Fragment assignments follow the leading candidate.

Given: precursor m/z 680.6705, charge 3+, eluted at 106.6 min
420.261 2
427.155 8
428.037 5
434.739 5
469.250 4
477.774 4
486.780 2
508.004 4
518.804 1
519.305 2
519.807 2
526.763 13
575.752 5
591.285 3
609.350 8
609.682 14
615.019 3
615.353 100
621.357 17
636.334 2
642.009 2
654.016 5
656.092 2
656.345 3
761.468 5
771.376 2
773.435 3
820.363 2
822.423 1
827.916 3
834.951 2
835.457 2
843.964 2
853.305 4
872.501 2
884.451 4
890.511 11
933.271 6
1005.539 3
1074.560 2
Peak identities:
| m/z | ion |
|---|---|
| 761.468 | y6 |
| 890.511 | y7 |
| 1005.539 | y8 |
| 822.423 | y11++ |
| 434.739 | b3++ |
| 575.752 | b5++ |
| 820.363 | b9++ |
| 872.501 | y7-H2O |
| 1074.560 | y9-H3PO4 |
| 773.435 | y11-H3PO4++ |
| 469.250 | b4-H3PO4++ |
| 526.763 | b5-H3PO4++ |
| 591.285 | b6-H3PO4++ |
| 771.376 | b9-H3PO4++ |
| 827.916 | b10-H3PO4++ |
| 884.451 | b11-H3PO4++ |
Possible peptides:
1. (tmt)-S(ph)NK(tmt)S(ph)DEFNVLIR: firm
Modifications: a TMT 6/10/11-plex tag on the N-terminus, phosphorylation on S1, a TMT 6/10/11-plex tag on K3 and phosphorylation on S4
Mass error: +0.1 ppm
Species: Plasmodium falciparum
Order not shown by the fragments: N2-K3, F7-V9, L10-R12

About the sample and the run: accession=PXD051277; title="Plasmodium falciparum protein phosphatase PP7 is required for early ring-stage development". The sample derives from Plasmodium falciparum 3D7. Sample conditions: strain: 3D7 DiCre PP7-HA:loxP; material: schizonts (saponin-lysed parasite pellet); medium: RPMI 1640 with Albumax II in human erythrocytes; extract: SMOAC phosphopeptide enrichment, basic reversed-phase fractionation; tmt channels: vehicle (DMSO) vs rapamycin-induced PP7 disruption, 5 each; fraction: fraction 4. The protein sample was treated with trypsin for digestion. Instrument used: Orbitrap Eclipse. Fragmentation used: CID.